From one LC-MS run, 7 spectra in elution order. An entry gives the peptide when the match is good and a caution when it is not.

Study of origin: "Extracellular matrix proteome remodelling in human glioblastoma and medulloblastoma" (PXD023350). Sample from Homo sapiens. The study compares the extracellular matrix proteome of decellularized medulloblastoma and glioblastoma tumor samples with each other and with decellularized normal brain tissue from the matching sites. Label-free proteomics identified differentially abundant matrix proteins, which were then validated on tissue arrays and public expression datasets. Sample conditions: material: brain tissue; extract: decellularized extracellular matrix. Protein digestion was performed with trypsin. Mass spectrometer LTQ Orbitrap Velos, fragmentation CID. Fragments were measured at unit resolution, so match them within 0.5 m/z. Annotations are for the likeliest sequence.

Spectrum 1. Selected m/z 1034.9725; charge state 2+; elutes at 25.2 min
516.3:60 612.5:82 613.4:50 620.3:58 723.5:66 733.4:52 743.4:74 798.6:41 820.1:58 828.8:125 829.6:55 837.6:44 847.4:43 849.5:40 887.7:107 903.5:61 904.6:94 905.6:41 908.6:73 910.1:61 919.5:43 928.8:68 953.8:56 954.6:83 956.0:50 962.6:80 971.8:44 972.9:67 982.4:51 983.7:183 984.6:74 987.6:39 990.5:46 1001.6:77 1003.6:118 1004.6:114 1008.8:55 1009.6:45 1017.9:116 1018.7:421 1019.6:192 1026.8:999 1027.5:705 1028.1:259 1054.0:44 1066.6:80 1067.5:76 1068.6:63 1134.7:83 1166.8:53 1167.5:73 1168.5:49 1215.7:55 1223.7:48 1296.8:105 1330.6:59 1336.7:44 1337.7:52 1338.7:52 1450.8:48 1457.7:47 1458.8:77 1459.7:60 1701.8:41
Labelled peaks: 612.5 is y6; 903.5 is y8; 1066.6 is y9; 1336.7 is y12; 620.3 is b5; 733.4 is b6; 847.4 is b7; 904.6 is b8; 1003.6 is b9; 1166.8 is b10; 1457.7 is b12; 723.5 is y7-NH3; 905.6 is b8 M+1
Assignment: C(cam)H(cam)AGHLNGVYYQGGTYSK, 0.15; else C(cam)HAGH(cam)LNGVYYQGGTYSK, 0.10; else (cam)-C(cam)HAGHLNGVYYQGGTYSK, 0.10

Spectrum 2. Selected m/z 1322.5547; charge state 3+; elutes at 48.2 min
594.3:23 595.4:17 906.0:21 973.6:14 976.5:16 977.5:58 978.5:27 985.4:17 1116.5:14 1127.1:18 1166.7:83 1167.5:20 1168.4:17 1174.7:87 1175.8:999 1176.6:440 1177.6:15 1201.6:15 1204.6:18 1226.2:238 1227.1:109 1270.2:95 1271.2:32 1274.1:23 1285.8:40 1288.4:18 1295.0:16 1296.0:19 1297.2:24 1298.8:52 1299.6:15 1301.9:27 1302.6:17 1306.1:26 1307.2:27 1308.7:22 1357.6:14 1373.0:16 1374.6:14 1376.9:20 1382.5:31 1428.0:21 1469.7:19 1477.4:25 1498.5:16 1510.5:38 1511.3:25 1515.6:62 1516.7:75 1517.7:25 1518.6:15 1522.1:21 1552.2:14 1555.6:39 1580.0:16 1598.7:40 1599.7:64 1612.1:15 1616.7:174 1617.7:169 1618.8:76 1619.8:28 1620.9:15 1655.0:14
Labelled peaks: 594.3 is y5; 977.5 is y10; 1175.8 is y22²⁺; 1226.2 is y23²⁺; 1515.6 is b13; 1616.7 is b14; 1166.7 is y22-H2O²⁺; 1598.7 is b14-H2O; 1599.7 is b14-NH3; 978.5 is y10 M+1; 1617.7 is b14 M+1
Assignment: IEC(cam)QDVLDC(cam)ADPVTPPGEC(cam)C(cam)PVC(cam)SQTPGGGN(deam)TNFGR, 0.30; else IEC(cam)QDVLDC(cam)ADPVTPPGEC(cam)C(cam)PVC(cam)SQTPGGGNTN(deam)FGR, 0.15; else IEC(cam)QDVLDC(cam)ADPVTPPGEC(cam)C(cam)PVC(cam)SQ(deam)TPGGGNTNFGR, 0.05

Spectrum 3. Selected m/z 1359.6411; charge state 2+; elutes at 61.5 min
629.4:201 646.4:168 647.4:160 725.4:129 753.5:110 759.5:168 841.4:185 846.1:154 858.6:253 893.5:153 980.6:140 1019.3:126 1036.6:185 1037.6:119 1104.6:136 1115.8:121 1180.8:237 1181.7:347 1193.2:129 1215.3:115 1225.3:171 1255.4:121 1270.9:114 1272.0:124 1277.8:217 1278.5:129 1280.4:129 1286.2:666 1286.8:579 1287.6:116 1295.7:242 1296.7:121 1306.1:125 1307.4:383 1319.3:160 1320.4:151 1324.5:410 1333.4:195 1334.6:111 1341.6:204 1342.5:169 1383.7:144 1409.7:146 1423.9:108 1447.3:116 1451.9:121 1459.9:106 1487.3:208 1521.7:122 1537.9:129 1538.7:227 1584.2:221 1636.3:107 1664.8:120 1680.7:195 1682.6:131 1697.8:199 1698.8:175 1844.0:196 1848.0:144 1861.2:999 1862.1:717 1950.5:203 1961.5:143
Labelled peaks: 1036.6 is y9; 1180.8 is y11; 1295.7 is y12; 1537.9 is y14; 1697.8 is y15; 1861.2 is y16; 980.6 is y17²⁺; 646.4 is b5; 759.5 is b6; 858.6 is b7; 1181.7 is b9; 1423.9 is b11; 1538.7 is b12; 1277.8 is y12-H2O; 1844.0 is y16-NH3; 1286.8 is y22-H2O²⁺; 629.4 is b5-NH3; 841.4 is b7-NH3; 1521.7 is b12-NH3; 1664.8 is b14-H2O; 1037.6 is y9 M+1; 1296.7 is y12 M+1; 1698.8 is y15 M+1; 1862.1 is y16 M+1
Assignment: (cam)-ANQQFLVYC(cam)EIDGSGNGWTVFQK, 0.35

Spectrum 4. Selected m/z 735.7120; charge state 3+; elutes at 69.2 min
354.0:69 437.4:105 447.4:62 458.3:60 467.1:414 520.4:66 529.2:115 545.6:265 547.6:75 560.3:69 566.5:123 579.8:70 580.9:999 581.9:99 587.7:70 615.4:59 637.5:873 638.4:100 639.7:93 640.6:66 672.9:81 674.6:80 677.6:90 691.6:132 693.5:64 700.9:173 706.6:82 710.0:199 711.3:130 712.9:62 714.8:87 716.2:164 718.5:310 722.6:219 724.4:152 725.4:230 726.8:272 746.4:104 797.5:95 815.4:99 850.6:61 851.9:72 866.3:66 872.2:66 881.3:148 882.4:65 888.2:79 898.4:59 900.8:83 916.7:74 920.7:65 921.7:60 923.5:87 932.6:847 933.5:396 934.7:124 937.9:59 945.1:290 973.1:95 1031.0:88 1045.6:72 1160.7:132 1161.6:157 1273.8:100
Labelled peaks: 706.6 is y6; 354.0 is y6²⁺; 932.6 is y8; 467.1 is y8²⁺; 1045.6 is y9; 725.4 is y12²⁺; 923.5 is y15²⁺; 1160.7 is b9; 580.9 is b9²⁺; 1273.8 is b10; 637.5 is b10²⁺; 888.2 is b14²⁺; 560.3 is y5-H2O; 973.1 is y16²⁺ or b16²⁺; 933.5 is y8 M+1
Assignment: FLVH(cam)DSFWALPEQFLGNK, 0.25; else (cam)-FLVHDSFWALPEQFLGNK, 0.10; else FLVHD(cam)SFWALPEQFLGNK, 0.05

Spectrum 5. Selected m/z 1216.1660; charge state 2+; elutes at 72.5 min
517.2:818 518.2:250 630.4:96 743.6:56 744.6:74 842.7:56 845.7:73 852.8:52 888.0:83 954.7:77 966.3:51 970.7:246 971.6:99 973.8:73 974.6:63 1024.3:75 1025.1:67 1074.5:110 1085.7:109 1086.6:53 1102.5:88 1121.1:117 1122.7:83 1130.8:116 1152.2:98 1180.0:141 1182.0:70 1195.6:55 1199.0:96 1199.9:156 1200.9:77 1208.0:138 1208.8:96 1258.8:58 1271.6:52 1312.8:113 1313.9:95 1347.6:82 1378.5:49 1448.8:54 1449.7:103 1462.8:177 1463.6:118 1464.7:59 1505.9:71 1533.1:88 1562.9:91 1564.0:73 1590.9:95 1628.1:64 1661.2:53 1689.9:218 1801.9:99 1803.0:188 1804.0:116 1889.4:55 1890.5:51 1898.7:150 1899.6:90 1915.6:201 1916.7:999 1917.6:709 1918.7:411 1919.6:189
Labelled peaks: 517.2 is y5; 630.4 is y6; 970.7 is y9; 1085.7 is y10; 1448.8 is y13; 1661.2 is y15; 973.8 is y18²⁺; 1024.3 is y19²⁺; 1801.9 is b16; 1121.1 is y21-H2O²⁺; 966.3 is b9-NH3; 1102.5 is b10-H2O; 1208.0 is parent-NH3²⁺; 518.2 is y5 M+1; 971.6 is y9 M+1; 1086.6 is y10 M+1
Assignment: (cam)-DIVTNNGVIHLIDQVLIPDSAK, 0.65; else D(cam)IVTNNGVIHLIDQVLIPDSAK, 0.05

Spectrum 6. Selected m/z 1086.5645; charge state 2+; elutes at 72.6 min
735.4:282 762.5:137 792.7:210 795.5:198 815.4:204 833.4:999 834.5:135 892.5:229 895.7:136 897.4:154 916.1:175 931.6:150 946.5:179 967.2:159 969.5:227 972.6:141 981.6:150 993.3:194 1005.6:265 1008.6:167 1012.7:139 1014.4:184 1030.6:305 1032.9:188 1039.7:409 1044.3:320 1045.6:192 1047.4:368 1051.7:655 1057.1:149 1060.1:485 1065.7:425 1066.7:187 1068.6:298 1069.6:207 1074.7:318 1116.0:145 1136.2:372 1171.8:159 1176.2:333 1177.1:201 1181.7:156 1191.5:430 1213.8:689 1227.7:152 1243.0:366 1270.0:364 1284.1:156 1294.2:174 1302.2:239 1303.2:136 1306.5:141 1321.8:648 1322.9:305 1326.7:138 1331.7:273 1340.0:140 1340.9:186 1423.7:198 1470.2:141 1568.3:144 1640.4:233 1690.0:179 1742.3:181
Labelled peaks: 762.5 is y6; 833.4 is y7; 946.5 is y8; 1047.4 is y9; 897.4 is b8; 1012.7 is b9; 815.4 is y7-H2O; 1321.8 is b12-H2O; 834.5 is y7 M+1; 1322.9 is b12-H2O M+1
Assignment: (cam)-DVVLSIVNDLTIAESNC(cam)PR, 0.35

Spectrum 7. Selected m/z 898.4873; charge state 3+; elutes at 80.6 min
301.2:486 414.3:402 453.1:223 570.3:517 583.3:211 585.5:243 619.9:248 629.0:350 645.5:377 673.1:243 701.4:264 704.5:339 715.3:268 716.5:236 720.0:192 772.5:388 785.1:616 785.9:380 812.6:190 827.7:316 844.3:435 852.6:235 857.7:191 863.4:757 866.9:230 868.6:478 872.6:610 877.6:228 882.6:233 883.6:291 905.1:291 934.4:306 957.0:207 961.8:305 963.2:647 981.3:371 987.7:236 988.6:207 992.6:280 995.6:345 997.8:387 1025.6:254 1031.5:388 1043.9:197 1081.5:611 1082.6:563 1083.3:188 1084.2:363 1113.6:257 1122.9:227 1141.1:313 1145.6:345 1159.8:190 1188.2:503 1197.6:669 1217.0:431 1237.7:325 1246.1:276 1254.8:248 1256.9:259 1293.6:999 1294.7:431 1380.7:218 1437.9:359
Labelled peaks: 701.4 is y6; 772.5 is y7; 1145.6 is y10; 863.4 is y16²⁺; 1113.6 is y20²⁺; 1197.6 is y22²⁺; 1254.8 is y23²⁺; 301.2 is b3; 1081.5 is b10; 1293.6 is b12; 1380.7 is b13; 905.1 is b17²⁺; 961.8 is b18²⁺; 1294.7 is b12 M+1
Assignment: NADPAELEQIVLSPAFILAAE(cam)SLPK, 0.20; else (cam)-NADPAELEQIVLSPAFILAAESLPK, 0.05